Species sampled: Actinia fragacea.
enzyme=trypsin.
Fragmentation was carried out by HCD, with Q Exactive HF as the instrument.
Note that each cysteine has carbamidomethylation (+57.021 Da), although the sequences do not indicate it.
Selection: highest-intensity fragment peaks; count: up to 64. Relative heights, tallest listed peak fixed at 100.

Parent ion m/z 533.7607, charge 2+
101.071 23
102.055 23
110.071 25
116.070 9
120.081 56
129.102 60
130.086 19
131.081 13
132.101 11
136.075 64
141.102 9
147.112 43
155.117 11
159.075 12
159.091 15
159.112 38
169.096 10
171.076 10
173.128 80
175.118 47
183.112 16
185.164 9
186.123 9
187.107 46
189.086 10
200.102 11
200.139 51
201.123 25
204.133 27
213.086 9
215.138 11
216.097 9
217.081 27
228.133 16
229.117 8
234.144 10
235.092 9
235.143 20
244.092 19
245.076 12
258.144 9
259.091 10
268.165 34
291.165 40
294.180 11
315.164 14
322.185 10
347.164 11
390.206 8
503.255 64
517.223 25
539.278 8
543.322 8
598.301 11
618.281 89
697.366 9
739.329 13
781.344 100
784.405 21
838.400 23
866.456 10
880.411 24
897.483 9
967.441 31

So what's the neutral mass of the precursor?
1065.507 Da, i.e. (m/z − 1.00728) × 2.

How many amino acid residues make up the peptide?
A total of 10 residues.

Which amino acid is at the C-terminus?
Arginine, written R.

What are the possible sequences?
{"VSVYN(deam)GVGDR": "99%"}

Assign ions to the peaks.
781.344 = y7 | 618.281 = y6 | 503.255 = y5 | 136.075 = immonium Y | 175.118 = y1 | 187.107 = b2 | 159.112 = a2 | 268.165 = b3-H2O | 967.441 = y9 | 880.411 = y8 | 347.164 = y3 | 169.096 = b2-H2O

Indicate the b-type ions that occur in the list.
b2.

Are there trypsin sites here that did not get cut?
None were missed.